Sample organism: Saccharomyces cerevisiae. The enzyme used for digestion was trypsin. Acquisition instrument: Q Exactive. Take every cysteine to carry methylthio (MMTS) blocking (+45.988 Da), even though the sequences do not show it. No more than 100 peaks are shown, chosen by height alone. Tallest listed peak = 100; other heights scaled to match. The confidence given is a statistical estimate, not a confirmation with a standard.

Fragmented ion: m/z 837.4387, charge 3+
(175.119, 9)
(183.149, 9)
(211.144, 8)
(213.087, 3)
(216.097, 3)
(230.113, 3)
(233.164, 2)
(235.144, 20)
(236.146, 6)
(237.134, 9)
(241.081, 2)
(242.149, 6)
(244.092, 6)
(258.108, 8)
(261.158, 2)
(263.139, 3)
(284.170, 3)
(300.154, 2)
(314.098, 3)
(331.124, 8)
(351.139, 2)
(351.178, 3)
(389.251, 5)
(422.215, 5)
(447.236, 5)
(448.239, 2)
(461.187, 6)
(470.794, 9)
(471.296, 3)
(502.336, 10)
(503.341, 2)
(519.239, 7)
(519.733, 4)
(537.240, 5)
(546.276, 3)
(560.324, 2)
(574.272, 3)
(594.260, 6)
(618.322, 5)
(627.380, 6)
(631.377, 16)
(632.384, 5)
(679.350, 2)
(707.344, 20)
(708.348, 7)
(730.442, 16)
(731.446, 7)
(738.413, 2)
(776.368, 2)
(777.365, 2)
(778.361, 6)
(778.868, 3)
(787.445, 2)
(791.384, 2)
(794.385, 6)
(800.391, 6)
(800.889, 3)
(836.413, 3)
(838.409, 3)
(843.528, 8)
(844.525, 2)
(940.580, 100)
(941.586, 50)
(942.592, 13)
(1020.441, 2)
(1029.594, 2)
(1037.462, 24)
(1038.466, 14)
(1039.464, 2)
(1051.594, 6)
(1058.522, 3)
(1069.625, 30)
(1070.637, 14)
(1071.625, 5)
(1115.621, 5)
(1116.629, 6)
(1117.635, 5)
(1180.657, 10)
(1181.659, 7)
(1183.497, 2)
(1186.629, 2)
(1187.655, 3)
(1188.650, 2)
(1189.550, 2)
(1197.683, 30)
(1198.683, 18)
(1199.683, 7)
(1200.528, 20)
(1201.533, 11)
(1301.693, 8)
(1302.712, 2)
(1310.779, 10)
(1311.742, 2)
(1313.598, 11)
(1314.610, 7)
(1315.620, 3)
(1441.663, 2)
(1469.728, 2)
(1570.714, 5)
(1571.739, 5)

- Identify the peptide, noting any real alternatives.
  1) VHNAN[Deamidated]GISQDYLQEPLVELLTR (confident)

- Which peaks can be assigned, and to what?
  940.58 y(8)
941.59 y(8) 13C
1197.68 y(10)
1069.63 y(9)
1037.46 b(10)
1200.53 b(11)
707.34 b(7)
1198.68 y(10) 13C
730.44 y(6)
631.38 y(5)
1070.64 y(9) 13C
1038.47 b(10) 13C
942.59 y(8) 13C2
1313.60 b(12)
1201.53 b(11) 13C
1180.66 y(10)-17
502.34 y(4)
1310.78 y(11)
183.15 internal PL-28
237.13 b(2)
175.12 y(1)
470.79 y(8)^2+
843.53 y(7)
331.12 internal SQD
211.14 internal PL
258.11 internal QE
1314.61 b(12) 13C
708.35 b(7) 13C
1199.68 y(10) 13C2
731.45 y(6) 13C
519.24 b(10)^2+
1181.66 y(10)-17 13C
594.26 b(6)
244.09 internal QD
794.39 b(8)
242.15 internal LQ
1570.71 b(14)
422.22 b(4)
537.24 b(5)
389.25 y(3)
632.38 y(5) 13C
351.18 b(3)
216.10 internal SQ
230.11 internal QE-28
1315.62 b(12) 13C2
471.30 y(8)^2+ 13C
1039.46 b(10) 13C2
503.34 y(4) 13C
844.53 y(7) 13C
776.37 b(8)-18
1441.66 b(13)
679.35 a(7)
1020.44 b(10)-17
1183.50 b(11)-17

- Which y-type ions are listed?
  y1, y3, y4, y5, y6, y7, y8, y9, y10 and y11.